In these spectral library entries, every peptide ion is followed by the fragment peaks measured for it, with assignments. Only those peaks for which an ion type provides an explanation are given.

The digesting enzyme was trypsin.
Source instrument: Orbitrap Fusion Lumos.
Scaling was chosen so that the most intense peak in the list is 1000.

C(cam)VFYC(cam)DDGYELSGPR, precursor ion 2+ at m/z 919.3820
175.119;75 (y1) / 232.111;1000 (a2) / 255.145;38 (y2-NH3) /
260.107;570 (b2) / 272.167;28 (y2) / 283.144;104 (internal FY-CO) /
311.140;33 (internal FY) / 312.168;40 (y3-NH3) / 324.102;27 (internal YC(cam)) /
329.193;43 (y3) / 391.090;44 (internal C(cam)DD) / 407.175;207 (b3) /
416.226;83 (y4) / 529.305;129 (y5) / 658.355;82 (y6) /
821.415;36 (y7) / 878.441;399 (y8) / 993.467;230 (y9) /
1091.457;29 (y10-NH3) / 1108.496;239 (y10) / 1250.509;36 (y11-H2O) /
1251.500;45 (y11-NH3) / 1268.528;450 (y11) / 1431.594;310 (y12) /
1578.663;270 (y13)
Confidence in the match: secure

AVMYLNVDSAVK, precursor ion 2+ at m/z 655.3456
129.102;165 (y1-H2O) / 130.086;91 (y1-NH3) / 136.076;271 (Y immonium) /
143.118;906 (a2) / 147.113;221 (y1) / 171.113;682 (b2) /
214.119;48 (internal NV) / 228.135;70 (internal LN) / 246.182;90 (y2) /
249.160;100 (internal YL-CO) / 267.117;555 (internal MY-CO) / 277.155;49 (internal YL) /
295.111;253 (internal MY) / 302.154;305 (b3) / 317.219;81 (y3) /
373.174;68 (internal VDSA) / 391.198;62 (internal YLN) / 404.251;317 (y4) /
408.196;75 (internal MYL) / 437.222;61 (a4) / 465.218;57 (b4) /
519.278;275 (y5) / 618.346;215 (y6) / 715.362;63 (y7-NH3) /
732.389;766 (y7) / 827.459;87 (y8-H2O) / 828.452;49 (y8-NH3) /
845.472;1000 (y8) / 1008.534;883 (y9) / 1139.574;588 (y10)
Confidence in the match: secure